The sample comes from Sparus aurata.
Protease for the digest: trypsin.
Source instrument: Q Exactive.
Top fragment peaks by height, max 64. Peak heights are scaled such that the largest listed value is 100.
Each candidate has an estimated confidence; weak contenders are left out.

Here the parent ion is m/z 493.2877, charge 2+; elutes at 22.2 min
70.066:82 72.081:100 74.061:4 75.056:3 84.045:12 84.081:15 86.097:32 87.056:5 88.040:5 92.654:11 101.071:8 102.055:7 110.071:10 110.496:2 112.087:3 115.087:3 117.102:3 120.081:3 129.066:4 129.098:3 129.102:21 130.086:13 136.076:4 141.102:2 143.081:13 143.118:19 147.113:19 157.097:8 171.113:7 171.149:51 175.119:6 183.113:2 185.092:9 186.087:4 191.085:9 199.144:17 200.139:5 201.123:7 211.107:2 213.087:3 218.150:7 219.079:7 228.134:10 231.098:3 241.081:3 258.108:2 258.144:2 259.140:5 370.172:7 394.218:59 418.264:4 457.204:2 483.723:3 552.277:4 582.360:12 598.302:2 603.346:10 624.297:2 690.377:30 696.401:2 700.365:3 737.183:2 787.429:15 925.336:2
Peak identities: 147.113 y_1 +K, 218.150 y_2 +A, 418.264 y_4 +SL, 603.346 y_6 +GQ, 690.377 y_7 +S, 787.429 y_8 +P, 394.218 y_8++, 199.144 b_2 +VV, 129.102 y_1-H2O, 130.086 y_1-NH3, 200.139 y_2-H2O, 201.123 y_2-NH3, 171.149 a_2, 157.097 int PS-CO, 185.092 int PS, 186.087 int GQ, 370.172 int PSGQ, 457.204 int PSGQS, 70.066 Imm-P, 72.081 Imm-V, 84.045 Imm-Q-NH3, 84.081 Imm-K-NH3, 86.097 Imm-L/I, 101.071 Imm-Q
Best match: VVPSGQSLAK
Estimated confidence: 99%
Elemental formula: C43H76N12O14; Monoisotopic mass: 984.5604 Da; Error: +0.5 ppm; Intensity explained: 73%; Cleavages seen: 6 of 9; Protein: Calpain 12 (capn12, A0A671VZW4); Residues: 122-131; Neutral mass: 984.561 Da; Order not shown by the fragments: G5-Q6, S7-L8